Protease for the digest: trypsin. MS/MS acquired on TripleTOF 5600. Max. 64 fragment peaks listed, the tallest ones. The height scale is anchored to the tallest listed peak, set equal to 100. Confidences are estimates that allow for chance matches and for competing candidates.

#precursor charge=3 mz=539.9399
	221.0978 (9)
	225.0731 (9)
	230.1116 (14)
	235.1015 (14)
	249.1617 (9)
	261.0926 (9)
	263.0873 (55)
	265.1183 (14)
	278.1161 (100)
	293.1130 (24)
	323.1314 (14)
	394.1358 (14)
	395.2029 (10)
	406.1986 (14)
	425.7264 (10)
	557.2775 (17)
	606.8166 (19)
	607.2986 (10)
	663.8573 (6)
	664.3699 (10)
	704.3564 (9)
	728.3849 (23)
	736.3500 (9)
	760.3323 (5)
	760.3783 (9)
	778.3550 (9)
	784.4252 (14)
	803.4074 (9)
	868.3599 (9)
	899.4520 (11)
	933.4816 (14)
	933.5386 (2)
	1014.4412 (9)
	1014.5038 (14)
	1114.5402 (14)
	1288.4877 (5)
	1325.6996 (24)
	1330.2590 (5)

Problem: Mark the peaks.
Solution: y6 (784.43); y7 +D (899.45); y8 +D (1014.50); y9^2 +V (557.28); y10^2 +V (606.82); y11 +L (1325.70); b2 +YE (293.11); b3 +L (406.20); b12^2 (736.35); y3-H2O (395.20); a2 (265.12)

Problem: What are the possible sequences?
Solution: YELVVDDKDKHEK
Confidence in the match: confident